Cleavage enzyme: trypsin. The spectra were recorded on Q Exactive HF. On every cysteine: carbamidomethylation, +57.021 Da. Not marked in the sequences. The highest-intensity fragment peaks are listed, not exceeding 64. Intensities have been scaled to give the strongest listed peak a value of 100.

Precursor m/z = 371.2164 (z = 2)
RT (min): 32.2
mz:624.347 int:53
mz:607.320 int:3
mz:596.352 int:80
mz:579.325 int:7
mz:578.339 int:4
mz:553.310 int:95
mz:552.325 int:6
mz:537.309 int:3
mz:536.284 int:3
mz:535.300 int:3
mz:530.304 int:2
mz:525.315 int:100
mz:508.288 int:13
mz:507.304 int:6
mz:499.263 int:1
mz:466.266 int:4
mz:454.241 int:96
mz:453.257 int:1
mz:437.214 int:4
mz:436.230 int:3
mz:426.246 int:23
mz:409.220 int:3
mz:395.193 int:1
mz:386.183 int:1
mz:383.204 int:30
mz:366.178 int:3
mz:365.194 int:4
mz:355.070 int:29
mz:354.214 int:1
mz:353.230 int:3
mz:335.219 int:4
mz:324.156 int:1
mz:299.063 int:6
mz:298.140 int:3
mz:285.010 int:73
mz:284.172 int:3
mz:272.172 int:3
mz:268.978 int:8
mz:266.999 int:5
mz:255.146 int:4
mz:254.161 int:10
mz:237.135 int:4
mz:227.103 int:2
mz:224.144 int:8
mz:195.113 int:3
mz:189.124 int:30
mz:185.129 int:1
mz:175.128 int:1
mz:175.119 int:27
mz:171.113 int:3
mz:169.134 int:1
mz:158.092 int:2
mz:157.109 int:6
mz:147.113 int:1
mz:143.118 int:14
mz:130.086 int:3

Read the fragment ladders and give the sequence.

From precursor m/z 371.2164 and charge 2+, the neutral mass comes to 740.418 Da.

b ladder from the N-terminus, baseline proton = 1.007:
b2 254.161: +253.154 = a gap that could be P + R
b3 383.204: +129.043 = E
b4 454.241: +71.037 = A
b5 553.310: +99.069 = V
b6 624.347: +71.037 = A
What is left from the last b ion to MH+ less water: 99.07 = V

So far the sequence reads [253.154]EAVAV, with masses in place of the unread parts.

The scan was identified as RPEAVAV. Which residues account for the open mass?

- RP: calculated 253.154, observed 253.154
The peptide's calculated mass is 740.418 Da.

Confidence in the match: 99%
Annotated peaks: y2-18 at 171.11; y2 at 189.12; int PE at 227.10; b2-17 at 237.14; b2 at 254.16; int PEA at 298.14; b3-18 at 365.19; b3-17 at 366.18; b3 at 383.20; a4 at 426.25; b4-18 at 436.23; b4-17 at 437.21; b4 at 454.24; a5 at 525.32; b5-18 at 535.30; b5-17 at 536.28; b5 at 553.31; a6 at 596.35; b6-17 at 607.32; b6 at 624.35